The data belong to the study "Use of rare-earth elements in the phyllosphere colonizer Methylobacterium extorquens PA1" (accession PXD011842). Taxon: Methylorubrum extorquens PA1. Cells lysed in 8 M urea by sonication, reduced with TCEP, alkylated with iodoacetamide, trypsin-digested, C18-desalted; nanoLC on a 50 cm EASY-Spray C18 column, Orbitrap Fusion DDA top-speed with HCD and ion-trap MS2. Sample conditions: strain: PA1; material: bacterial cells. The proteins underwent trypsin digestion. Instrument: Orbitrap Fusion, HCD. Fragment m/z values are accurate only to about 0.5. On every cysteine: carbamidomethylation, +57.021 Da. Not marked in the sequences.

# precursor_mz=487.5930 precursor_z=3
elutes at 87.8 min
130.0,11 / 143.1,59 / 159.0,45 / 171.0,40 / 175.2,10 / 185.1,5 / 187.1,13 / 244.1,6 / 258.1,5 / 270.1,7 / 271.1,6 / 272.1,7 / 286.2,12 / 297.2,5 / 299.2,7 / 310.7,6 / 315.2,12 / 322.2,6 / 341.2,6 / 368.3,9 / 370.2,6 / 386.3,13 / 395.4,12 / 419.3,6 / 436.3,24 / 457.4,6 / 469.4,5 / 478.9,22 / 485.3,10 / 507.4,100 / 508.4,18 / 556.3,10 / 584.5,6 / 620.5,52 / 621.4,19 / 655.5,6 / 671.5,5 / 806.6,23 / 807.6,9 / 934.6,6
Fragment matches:
y1+ +R	175.2
y2+ +F	322.2
y3+ +N	436.3
y4+ +A	507.4
y5+ +L	620.5
y5++	310.7
y6+ +W	806.6
y8+ +GA	934.6
b2+ +AV	171.0
b3+ +V	270.1
b4+ +A	341.2
b7+ +DAG	584.5
b8+ +A	655.5
y3-NH3+	419.3
a2+	143.1
immonium W	159.0
y4+ iso1	508.4
y5+ iso1	621.4
y6+ iso1	807.6
Assignment: AVVADAGAWLANFR (confidence 0.99)
Mods: none | Elemental formula: C67H101N19O18 | Share of listed intensity explained: 70% | Cleavages seen: 11 of 13